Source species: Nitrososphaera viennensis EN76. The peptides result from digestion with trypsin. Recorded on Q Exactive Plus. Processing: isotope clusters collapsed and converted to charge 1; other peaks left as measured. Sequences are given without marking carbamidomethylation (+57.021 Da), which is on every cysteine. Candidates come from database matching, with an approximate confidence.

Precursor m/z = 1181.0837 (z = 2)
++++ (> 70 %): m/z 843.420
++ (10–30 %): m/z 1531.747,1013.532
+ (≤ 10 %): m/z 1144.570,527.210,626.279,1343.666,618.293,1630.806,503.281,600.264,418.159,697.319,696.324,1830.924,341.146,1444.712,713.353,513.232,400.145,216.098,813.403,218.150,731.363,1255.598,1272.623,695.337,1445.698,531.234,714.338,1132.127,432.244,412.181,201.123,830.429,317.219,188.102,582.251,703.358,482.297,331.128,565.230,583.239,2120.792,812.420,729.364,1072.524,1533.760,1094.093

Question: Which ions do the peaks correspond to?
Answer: y2 +AK = 218.150, y3 +V = 317.219, y4 +D = 432.244, y5 +A = 503.281, y8 +PQD = 843.420, y10 +GI = 1013.532, y11 +M = 1144.570, y12 +Q = 1272.623, y13 +A = 1343.666, y14 +T = 1444.712, y15 +S = 1531.747, y16 +V = 1630.806, y18 +SL = 1830.924, b2 +NT = 216.098, b3 +D = 331.128, b4 +S = 418.159, b5 +L = 531.234, b7 +SL = 731.363, b8 +V = 830.429, y2-NH3 = 201.123, y12-NH3 = 1255.598, b4-H2O = 400.145, b5-H2O = 513.232, b6-H2O = 600.264, b7-H2O = 713.353, b7-NH3 = 714.338, b8-H2O = 812.420, b8-NH3 = 813.403, b11-NH3 = 1072.524, a2 = 188.102, a7 = 703.358, PQD internal = 341.146, PQDA internal = 412.181, PQDAD internal = 527.210, PQDADV internal = 626.279

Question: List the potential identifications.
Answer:
#1 NTDSLSLVSTAQMGIPQDADVAK	99%